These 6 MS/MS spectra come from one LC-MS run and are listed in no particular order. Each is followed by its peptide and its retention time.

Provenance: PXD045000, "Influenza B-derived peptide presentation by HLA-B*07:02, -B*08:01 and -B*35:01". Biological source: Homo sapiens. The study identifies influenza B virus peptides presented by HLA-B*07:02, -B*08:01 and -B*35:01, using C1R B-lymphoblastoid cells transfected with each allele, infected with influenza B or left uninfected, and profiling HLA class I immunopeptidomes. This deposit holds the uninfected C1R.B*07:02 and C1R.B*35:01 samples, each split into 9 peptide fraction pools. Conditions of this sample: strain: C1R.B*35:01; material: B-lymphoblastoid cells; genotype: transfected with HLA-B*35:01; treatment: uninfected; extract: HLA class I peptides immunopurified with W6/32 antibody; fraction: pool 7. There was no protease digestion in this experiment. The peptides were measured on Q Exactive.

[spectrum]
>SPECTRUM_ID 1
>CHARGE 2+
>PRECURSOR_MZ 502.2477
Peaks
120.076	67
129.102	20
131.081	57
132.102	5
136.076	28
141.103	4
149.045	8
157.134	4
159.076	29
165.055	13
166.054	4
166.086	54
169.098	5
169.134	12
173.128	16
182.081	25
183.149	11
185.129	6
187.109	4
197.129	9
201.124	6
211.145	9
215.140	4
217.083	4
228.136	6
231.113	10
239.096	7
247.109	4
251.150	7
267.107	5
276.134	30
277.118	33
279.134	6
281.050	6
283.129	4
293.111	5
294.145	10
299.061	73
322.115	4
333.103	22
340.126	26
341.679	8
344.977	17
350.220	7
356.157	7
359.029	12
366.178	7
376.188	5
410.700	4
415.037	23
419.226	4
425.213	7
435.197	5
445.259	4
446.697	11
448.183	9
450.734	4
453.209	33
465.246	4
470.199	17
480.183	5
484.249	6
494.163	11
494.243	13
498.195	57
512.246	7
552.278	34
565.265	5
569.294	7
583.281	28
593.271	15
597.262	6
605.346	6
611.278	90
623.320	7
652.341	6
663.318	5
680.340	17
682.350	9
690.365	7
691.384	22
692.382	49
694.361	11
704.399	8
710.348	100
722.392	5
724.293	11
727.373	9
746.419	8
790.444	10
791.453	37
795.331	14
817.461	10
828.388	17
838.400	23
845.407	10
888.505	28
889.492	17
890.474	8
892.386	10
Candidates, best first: {"SASDHIVQF": 0.99}
Assigned peaks: 131.081 (a2); 159.076 (b2); 166.086 (y1); 276.134 (y2-H2O); 277.118 (y2-NH3); 294.145 (y2); 322.115 (int(SDH-H2O)); 340.126 (int(SDH)); 350.220 (int(HIV)); 366.178 (int(DHI)); 376.188 (y3-NH3); 410.700 (b8-H2O²⁺); 453.209 (int(SDHI)); 465.246 (int(DHIV)); 470.199 (a5); 480.183 (b5-H2O); 498.195 (b5); 583.281 (a6); 593.271 (b6-H2O); 611.278 (b6); 682.350 (a7); 710.348 (b7); 828.388 (y7-NH3); 838.400 (b8); 845.407 (y7)
Elution time: 41.5 minutes

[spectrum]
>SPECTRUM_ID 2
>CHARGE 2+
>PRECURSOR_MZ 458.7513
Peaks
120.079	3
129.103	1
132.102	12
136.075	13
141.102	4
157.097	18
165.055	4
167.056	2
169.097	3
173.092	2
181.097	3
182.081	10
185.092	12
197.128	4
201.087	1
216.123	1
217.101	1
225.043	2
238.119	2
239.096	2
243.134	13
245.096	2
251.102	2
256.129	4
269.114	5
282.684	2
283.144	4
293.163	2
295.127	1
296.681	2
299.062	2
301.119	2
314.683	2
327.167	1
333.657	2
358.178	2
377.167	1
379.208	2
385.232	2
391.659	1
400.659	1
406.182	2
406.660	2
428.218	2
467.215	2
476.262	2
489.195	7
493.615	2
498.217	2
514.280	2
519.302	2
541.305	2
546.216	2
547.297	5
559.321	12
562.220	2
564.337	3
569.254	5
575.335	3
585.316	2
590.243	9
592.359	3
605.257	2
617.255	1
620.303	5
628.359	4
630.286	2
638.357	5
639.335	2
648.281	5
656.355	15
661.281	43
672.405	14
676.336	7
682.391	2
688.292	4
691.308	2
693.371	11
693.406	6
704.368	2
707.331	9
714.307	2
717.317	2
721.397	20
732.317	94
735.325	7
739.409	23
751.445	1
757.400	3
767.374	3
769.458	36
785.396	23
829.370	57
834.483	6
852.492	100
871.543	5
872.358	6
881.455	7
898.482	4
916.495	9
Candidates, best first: {"M[Oxidation]PIRAAEL": 0.99}
Assigned peaks: 132.102 (y1); 181.097 (b2-CH4SO); 217.101 (a2); 243.134 (y2-H2O); 245.096 (b2); 293.163 (b5²⁺); 358.178 (b3); 385.232 (y7²⁺); 514.280 (b4); 541.305 (y5-H2O); 559.321 (y5); 585.316 (b5); 592.359 (b6-CH4SO); 628.359 (a6); 639.335 (b6-NH3); 656.355 (b6); 672.405 (y6); 721.397 (b7-CH4SO); 751.445 (y7-H2O); 757.400 (a7); 769.458 (y7); 785.396 (b7); 916.495 (prec)
Elution time: 31.7 minutes

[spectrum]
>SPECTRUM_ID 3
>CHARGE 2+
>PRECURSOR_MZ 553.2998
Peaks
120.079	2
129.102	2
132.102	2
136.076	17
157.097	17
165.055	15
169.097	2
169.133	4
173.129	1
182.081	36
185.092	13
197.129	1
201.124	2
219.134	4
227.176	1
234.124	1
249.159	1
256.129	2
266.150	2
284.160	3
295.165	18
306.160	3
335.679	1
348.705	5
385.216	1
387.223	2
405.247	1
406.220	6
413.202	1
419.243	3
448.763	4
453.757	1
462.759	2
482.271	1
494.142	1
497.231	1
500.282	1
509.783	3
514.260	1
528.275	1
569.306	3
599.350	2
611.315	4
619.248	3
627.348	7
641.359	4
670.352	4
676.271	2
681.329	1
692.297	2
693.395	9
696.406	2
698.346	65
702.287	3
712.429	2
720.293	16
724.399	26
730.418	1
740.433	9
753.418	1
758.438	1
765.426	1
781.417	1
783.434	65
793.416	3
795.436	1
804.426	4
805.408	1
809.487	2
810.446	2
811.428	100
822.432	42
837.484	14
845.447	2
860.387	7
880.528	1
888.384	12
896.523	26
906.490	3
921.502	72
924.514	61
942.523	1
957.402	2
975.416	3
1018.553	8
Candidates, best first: {"SPVEREILY": 0.99}
Assigned peaks: 136.076 (Y immonium); 157.097 (a2); 169.133 (int(PV-CO)); 182.081 (y1); 185.092 (b2); 197.129 (int(PV)); 227.176 (int(IL)); 266.150 (b3-H2O); 284.160 (b3); 295.165 (y2); 385.216 (int(VER)); 406.220 (b7²⁺); 413.202 (b4); 453.757 (b8-H2O²⁺); 462.759 (b8²⁺); 482.271 (int(PVER)); 509.783 (y8²⁺); 514.260 (int(VERE)); 528.275 (int(EREI)); 569.306 (b5); 611.315 (int(PVERE)); 670.352 (a6); 693.395 (y5); 698.346 (b6); 724.399 (int(PVEREI)); 783.434 (a7); 793.416 (b7-H2O); 804.426 (y6-H2O); 805.408 (y6-NH3); 811.428 (b7); 822.432 (y6); 896.523 (a8); 921.502 (y7); 924.514 (b8); 1018.553 (y8)
Elution time: 40.9 minutes

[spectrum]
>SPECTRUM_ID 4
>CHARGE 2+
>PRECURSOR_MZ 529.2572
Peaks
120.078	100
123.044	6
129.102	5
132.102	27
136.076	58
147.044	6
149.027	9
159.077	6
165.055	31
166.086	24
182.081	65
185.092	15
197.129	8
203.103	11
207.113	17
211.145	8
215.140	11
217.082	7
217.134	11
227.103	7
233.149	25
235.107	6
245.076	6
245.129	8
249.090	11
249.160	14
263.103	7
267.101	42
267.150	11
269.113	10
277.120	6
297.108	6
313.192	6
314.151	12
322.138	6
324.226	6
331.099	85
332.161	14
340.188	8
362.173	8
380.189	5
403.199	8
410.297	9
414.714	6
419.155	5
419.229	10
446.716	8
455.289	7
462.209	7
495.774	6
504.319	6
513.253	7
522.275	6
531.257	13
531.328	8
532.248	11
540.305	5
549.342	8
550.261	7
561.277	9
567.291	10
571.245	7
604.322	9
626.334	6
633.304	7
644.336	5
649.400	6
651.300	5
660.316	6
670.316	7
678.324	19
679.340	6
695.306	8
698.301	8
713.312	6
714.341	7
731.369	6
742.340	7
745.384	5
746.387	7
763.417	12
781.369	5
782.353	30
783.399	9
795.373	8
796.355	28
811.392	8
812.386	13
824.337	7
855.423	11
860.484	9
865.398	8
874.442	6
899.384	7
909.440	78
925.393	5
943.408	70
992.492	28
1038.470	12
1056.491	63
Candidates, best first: {"FPSFAQLTM[Oxidation]": 0.99}
Assigned peaks: 203.103 (y2-CH4SO); 217.134 (a2); 245.129 (b2); 249.090 (y2-H2O); 267.101 (y2); 314.151 (b3-H2O); 332.161 (b3); 362.173 (y3-H2O); 380.189 (y3); 403.199 (int(PSFA)); 522.275 (a5); 531.257 (int(PSFAQ)); 550.261 (b5); 561.277 (y5-H2O); 660.316 (b6-H2O); 678.324 (b6); 795.373 (y7-H2O); 796.355 (y7-NH3); 874.442 (b8-H2O)
Elution time: 69.9 minutes

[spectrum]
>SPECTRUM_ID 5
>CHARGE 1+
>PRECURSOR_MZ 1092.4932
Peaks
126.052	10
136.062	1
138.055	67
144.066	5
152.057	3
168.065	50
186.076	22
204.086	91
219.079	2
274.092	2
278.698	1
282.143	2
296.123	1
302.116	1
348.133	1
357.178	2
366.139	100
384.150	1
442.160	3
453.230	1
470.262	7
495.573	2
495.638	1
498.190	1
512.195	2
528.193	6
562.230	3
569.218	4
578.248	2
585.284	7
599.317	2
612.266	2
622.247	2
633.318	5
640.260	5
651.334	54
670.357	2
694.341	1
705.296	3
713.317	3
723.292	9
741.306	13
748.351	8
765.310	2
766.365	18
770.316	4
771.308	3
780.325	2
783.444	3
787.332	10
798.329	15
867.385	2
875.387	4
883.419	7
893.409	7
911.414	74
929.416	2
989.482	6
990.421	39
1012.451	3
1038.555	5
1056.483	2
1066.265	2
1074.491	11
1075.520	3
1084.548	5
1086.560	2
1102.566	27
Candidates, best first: {"YYDPTTGLY": 0.99}
Assigned peaks: 357.178 (int(PTTG)); 442.160 (b3); 453.230 (y4); 470.262 (int(PTTGL)); 612.266 (a5); 622.247 (b5-H2O); 633.318 (y6-H2O); 640.260 (b5); 651.334 (y6); 713.317 (a6); 723.292 (b6-H2O); 741.306 (b6); 748.351 (y7-H2O); 766.365 (y7); 780.325 (b7-H2O); 798.329 (b7); 883.419 (a8); 893.409 (b8-H2O); 911.414 (b8); 929.416 (y8)
Elution time: 59.9 minutes

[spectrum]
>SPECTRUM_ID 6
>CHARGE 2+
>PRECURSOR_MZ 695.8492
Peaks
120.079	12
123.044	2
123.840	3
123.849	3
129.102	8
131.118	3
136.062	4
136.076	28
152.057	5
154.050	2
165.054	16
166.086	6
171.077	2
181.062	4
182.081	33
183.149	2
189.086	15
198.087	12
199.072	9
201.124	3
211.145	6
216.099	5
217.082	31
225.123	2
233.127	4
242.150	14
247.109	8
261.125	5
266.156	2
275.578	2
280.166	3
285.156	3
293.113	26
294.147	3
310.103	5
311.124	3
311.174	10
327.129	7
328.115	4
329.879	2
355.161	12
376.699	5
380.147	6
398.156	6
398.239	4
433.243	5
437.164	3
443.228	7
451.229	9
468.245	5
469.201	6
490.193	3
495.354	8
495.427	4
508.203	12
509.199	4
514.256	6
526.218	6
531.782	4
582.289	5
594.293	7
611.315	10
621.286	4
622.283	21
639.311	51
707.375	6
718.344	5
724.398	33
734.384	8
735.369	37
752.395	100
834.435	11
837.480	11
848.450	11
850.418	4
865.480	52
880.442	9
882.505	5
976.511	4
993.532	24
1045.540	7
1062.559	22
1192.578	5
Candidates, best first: {"IPQENGILQSEY": 0.99}
Assigned peaks: 136.076 (Y immonium); 182.081 (y1); 183.149 (a2); 189.086 (int(SE-CO)); 198.087 (int(QS-H2O)); 199.072 (int(SE-H2O)); 211.145 (b2); 216.099 (int(QS)); 217.082 (int(SE)); 242.150 (int(LQ)); 285.156 (int(NGI)); 293.113 (y2-H2O); 311.124 (y2); 355.161 (int(PQE)); 380.147 (y3-H2O); 398.156 (y3); 398.239 (int(NGIL)); 468.245 (b4); 469.201 (int(PQEN)); 508.203 (y4-H2O); 526.218 (y4); 582.289 (b5); 611.315 (a6); 621.286 (y5-H2O); 622.283 (b6-NH3); 639.311 (b6); 724.398 (a7); 734.384 (b7-H2O); 735.369 (b7-NH3); 752.395 (b7); 837.480 (a8); 848.450 (b8-NH3); 865.480 (b8); 976.511 (b9-NH3); 993.532 (b9); 1062.559 (b10-H2O); 1192.578 (b11-NH3)
Elution time: 54.6 minutes